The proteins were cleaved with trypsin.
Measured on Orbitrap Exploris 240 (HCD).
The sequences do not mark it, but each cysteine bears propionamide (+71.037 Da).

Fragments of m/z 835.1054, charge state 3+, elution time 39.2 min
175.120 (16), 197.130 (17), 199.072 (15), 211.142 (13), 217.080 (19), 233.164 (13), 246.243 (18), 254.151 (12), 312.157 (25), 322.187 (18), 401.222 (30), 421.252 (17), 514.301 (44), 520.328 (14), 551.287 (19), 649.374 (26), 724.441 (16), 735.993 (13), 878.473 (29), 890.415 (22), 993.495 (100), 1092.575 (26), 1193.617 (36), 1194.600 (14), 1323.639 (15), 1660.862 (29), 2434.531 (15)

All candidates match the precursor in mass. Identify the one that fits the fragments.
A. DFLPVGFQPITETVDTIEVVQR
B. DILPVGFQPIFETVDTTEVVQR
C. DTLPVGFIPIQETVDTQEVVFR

Candidate C: DTLPVGFIPIQETVDTQEVVFR. Matched b and y ions per candidate: 1 for A, 1 for B and 11 for C.

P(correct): 99%
Ion assignments: 993.495 is y8, 514.301 is internal PVGFI, 1193.617 is y10, 401.222 is internal PVGF, 1660.862 is y14, 878.473 is y7, 649.374 is y5, 1092.575 is y9, 312.157 is b3-18, 217.080 is b2, 322.187 is y2, 197.130 is internal PV, 421.252 is y3, 175.120 is y1, 199.072 is b2-18, 520.328 is y4, 211.142 is internal LP, 254.151 is internal PVG